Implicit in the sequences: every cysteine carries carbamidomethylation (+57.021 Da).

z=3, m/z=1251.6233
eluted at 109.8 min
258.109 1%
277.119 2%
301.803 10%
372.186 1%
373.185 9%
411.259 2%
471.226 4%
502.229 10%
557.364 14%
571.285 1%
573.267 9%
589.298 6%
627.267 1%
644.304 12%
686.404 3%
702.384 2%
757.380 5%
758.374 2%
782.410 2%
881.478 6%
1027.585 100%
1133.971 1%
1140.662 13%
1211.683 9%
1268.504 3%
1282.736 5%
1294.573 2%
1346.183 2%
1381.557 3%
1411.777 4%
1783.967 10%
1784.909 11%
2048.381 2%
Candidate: EFIQAIGSCGSYLDGGTNVPFQEAAIPMLEPTLVK (0.90)
Elemental formula: C168H262N40O53S2; Calculated monoisotopic mass: 3751.8477 Da; Precursor error: +0.1 ppm; Explained intensity: 82%; Bonds covered: 11 of 34; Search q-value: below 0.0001; Taxon: Sordaria macrospora; Observed mass: 3751.848 Da
Interpreted peaks: 1027.585 = y9, 557.364 = y5, 1140.662 = y10, 644.304 = internal PFQEAA, 1783.967 = y16, 502.229 = internal PFQE, 373.185 = internal PFQ, 573.267 = internal PFQEA, 1211.683 = y11, 589.298 = b5, 1282.736 = y12, 471.226 = internal PMLE, 1411.777 = y13, 686.404 = y6, 702.384 = b6, 411.259 = internal PTLV, 277.119 = b2, 571.285 = b5-H2O, 372.186 = b3-H2O, 258.109 = internal QE

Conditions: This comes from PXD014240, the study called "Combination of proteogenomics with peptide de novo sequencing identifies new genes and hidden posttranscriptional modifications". Sample species: Sordaria macrospora. Proteins were proteolysed with trypsin.